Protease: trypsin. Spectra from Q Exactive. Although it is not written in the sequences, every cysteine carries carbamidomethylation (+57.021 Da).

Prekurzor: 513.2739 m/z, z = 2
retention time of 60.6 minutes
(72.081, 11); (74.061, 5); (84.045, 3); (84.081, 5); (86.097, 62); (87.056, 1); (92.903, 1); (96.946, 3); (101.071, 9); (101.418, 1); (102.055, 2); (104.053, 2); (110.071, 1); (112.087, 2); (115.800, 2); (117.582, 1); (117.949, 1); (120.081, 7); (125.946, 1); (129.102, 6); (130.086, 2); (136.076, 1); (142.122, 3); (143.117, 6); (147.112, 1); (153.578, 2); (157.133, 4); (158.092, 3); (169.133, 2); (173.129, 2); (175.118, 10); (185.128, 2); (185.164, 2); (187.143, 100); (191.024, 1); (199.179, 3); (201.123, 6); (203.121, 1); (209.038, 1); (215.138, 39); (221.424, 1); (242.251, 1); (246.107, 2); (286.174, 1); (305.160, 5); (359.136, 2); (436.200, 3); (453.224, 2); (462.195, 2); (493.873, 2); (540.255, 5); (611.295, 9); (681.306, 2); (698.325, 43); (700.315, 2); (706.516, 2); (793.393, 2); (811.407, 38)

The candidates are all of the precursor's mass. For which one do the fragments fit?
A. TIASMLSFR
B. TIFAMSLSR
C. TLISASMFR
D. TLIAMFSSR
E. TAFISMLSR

Option C. The number of matched b and y ions is 4 for A, 3 for B, 7 for C, 4 for D and 1 for E.

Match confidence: 0.99
Ion assignments: {"y1": 175.12, "y3": 453.22, "y4": 540.26, "y5": 611.30, "y6": 698.33, "y7": 811.41, "b2": 215.14, "y1-NH3": 158.09, "y2-NH3": 305.16, "y3-NH3": 436.20, "y6-NH3": 681.31, "y7-H2O": 793.39, "a1": 74.06, "a2": 187.14, "int(IS-CO)": 173.13, "int(IS)": 201.12, "int(SAS)": 246.11, "imm(L/I)": 86.10, "imm(M)": 104.05, "imm(R-NH3)": 112.09, "imm(F)": 120.08}